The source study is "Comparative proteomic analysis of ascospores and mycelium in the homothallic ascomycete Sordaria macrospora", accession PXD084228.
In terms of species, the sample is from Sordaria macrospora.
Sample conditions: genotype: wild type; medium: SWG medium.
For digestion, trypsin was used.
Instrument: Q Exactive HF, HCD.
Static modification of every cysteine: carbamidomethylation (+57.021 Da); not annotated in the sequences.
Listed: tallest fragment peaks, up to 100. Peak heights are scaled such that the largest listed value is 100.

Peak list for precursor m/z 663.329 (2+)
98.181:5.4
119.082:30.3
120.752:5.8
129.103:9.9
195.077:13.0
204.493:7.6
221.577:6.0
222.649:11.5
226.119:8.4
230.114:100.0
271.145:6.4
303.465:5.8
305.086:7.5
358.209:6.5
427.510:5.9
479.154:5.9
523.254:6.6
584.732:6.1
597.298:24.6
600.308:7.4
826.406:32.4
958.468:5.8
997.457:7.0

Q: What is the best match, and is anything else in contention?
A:
  TQVGNPEGANKPN: confident, 99%

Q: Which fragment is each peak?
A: 358.209 y3+ | 600.308 y6+ | 826.406 y8+ | 997.457 y10+ | 230.114 b2+ | 597.298 b6+